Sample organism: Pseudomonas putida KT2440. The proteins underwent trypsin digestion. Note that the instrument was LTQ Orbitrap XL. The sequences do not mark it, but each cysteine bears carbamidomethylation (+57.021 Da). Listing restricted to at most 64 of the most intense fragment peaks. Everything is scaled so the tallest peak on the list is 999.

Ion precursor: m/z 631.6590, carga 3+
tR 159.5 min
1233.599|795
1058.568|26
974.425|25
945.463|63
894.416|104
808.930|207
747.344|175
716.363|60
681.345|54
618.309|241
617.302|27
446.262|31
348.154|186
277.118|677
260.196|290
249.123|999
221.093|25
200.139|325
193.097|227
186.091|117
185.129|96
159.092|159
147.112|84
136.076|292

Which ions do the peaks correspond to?
147.112 -> y1, 260.196 -> y2, 446.262 -> y4, 618.309 -> y6, 747.344 -> y7, 894.416 -> y8, 1233.599 -> y11, 617.302 -> y11^2+, 681.345 -> y12^2+, 808.930 -> y15^2+, 277.118 -> b2, 348.154 -> b3, 249.123 -> a2, 185.129 -> int(AL), 200.139 -> int(AK)

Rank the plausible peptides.
  FEALAKPELFEGDADLK [0.99]

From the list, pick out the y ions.
y1, y2, y4, y6, y7, y8, y11, y12 and y15.

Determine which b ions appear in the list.
b2 and b3.

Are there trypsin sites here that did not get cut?
No missed cleavages.

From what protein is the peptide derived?
Chaperone protein HtpG (htpG, Q88FB9), residues 51 to 67.